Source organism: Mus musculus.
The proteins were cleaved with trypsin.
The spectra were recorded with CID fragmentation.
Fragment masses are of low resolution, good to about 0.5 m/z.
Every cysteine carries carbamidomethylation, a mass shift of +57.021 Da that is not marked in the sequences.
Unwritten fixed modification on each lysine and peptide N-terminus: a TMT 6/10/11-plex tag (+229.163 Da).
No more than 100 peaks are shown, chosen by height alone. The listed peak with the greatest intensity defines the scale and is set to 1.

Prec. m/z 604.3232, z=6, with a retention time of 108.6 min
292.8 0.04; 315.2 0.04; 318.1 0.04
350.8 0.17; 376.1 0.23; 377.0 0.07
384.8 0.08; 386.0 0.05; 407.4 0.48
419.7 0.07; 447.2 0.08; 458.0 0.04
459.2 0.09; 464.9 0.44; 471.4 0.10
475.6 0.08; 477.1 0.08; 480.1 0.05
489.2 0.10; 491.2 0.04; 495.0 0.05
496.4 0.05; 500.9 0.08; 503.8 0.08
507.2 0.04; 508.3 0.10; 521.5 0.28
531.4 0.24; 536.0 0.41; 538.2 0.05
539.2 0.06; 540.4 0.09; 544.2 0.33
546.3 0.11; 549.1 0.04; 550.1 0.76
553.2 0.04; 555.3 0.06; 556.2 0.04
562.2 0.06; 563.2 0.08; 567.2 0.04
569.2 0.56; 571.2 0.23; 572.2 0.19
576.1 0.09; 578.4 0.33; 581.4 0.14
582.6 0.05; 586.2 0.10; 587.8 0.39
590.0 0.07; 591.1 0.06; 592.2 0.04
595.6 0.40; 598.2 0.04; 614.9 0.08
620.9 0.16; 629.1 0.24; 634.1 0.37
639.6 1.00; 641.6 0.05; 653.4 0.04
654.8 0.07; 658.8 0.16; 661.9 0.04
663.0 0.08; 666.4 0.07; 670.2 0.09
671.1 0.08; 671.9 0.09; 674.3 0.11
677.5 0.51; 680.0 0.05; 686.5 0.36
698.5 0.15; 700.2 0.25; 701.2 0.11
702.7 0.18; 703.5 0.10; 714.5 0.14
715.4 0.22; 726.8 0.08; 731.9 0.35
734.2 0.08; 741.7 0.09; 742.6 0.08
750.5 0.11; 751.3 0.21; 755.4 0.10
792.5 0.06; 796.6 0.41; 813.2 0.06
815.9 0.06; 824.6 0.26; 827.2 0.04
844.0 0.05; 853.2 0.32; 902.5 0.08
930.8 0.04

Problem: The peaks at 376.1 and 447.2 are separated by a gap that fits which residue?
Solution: gap=71.1; residue=alanine (A); residue mass=71.0

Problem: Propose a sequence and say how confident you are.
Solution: SAAIGALQEASEAYLVGLFEDTNLCAIHAK - 99%

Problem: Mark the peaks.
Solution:
y(1)	376.1
y(1)+i	377.0
y(2)	447.2
b(3)	459.2
y(8)²⁺	578.4
b(5)	629.1
y(15)³⁺	639.6
y(16)³⁺	677.5
b(6)	700.2
b(6)+i	701.2
y(17)³⁺	731.9
b(7)	813.2
b(15)²⁺	853.2

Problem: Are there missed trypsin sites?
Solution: None present.

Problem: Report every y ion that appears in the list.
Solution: y1, y2, y8, y15, y16 and y17.

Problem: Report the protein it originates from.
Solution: Histone H3.3 (H3-3a, P84244), residues 87 to 116; number of other genes with the same peptide: 2.

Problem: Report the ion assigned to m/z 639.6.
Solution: The ion y(15)³⁺ gives the peak at m/z 639.6; it corresponds to the last 15 residues (VGLFEDTNLCAIHAK), charge 3+.